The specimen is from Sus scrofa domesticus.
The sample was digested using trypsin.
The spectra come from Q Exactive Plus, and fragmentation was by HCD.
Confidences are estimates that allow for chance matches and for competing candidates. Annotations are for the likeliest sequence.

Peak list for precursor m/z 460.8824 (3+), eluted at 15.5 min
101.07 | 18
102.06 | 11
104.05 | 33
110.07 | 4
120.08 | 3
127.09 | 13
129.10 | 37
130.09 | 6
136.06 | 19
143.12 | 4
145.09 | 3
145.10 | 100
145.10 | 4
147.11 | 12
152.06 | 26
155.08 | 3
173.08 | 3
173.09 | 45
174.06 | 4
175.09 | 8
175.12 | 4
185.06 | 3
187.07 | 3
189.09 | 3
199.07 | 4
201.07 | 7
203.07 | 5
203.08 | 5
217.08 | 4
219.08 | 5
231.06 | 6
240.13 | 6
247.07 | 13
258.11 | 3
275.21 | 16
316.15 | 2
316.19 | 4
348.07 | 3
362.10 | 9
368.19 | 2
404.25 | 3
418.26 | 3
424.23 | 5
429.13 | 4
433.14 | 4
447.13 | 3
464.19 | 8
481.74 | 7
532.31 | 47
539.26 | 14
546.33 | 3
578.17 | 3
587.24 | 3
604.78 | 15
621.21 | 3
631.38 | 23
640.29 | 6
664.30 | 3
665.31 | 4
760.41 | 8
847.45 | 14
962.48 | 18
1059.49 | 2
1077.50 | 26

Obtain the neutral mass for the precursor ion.
Result 1379.625 Da; calc: (m/z − 1.00728) × 3.

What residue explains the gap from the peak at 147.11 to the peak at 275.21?
A residue mass of 128.09, that of lysine (K), matches the observed gap of 128.10.

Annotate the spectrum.
* 147.11 = y1 +K
* 275.21 = y2 +K
* 404.25 = y3 +E
* 532.31 = y5 +AG
* 631.38 = y6 +V
* 316.19 = y6²⁺
* 760.41 = y7 +E
* 847.45 = y8 +S
* 424.23 = y8²⁺
* 962.48 = y9 +D
* 481.74 = y9²⁺
* 1077.50 = y10 +D
* 539.26 = y10²⁺
* 604.78 = y11²⁺ +M
* 640.29 = y12²⁺ +A
* 173.09 = b2 +TA
* 621.21 = b6
* 129.10 = y1-H2O
* 130.09 = y1-NH3
* 1059.49 = y10-H2O
* 155.08 = b2-H2O
* 145.10 = a2
* 175.09 = internal-AM-CO
* 185.06 = internal-DS-H2O
* 187.07 = internal-GE
* 189.09 = internal-SE-CO
* 199.07 = internal-SE-H2O
* 203.07 = internal-DS
* 203.08 = internal-AM
* 217.08 = internal-SE
* 219.08 = internal-MD-CO
* 231.06 = internal-DD
* 247.07 = internal-MD
* 258.11 = internal-AGE
* 316.15 = internal-SEV
* 362.10 = internal-MDD
* 433.14 = internal-AMDD
* 447.13 = internal-DDSE
* 102.06 = immonium E
* 104.05 = immonium M

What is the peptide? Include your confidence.
TAMDDSEVAGEKK, 0.99

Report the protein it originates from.
MICOS complex subunit MIC60 (A0A481C5P1), residues 258 to 270; the same sequence is also encoded elsewhere (other genes: 16).